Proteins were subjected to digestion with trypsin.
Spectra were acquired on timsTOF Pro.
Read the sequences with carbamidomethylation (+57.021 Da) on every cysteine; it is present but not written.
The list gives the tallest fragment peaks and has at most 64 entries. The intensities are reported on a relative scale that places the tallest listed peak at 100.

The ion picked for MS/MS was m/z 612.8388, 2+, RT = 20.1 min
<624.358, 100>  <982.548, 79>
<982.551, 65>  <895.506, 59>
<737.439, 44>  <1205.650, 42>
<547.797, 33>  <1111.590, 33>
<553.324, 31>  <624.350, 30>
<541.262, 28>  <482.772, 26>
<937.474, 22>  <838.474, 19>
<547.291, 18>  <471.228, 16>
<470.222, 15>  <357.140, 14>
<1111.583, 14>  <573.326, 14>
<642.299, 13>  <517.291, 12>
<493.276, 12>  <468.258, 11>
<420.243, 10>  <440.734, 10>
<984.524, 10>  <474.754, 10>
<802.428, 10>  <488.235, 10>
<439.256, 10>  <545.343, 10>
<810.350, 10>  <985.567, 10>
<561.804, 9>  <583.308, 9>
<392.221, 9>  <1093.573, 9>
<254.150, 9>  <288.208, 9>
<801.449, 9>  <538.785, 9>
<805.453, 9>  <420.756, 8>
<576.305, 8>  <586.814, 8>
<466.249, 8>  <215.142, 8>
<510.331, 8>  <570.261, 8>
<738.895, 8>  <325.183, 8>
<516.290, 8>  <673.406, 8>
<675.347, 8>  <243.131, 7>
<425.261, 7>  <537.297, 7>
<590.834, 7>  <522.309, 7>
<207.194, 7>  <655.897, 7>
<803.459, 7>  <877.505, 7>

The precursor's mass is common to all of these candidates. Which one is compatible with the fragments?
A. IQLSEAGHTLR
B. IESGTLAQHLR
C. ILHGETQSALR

Candidate B: IESGTLAQHLR. In terms of matched b and y ions, the counts are 3 for A, 12 for B and 3 for C.

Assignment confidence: 99%
Labelled peaks: 215.142 a2; 243.131 b2; 288.208 y2; 425.261 y3; 439.256 y8-H2O++; 470.222 b5-H2O; 482.772 y9-H2O++; 488.235 b5; 547.291 y10-H2O++; 553.324 y4; 583.308 b6-H2O; 624.358 y5; 737.439 y6; 838.474 y7; 877.505 y8-H2O; 895.506 y8; 937.474 b9; 982.548 y9; 1093.573 y10-H2O; 1111.583 y10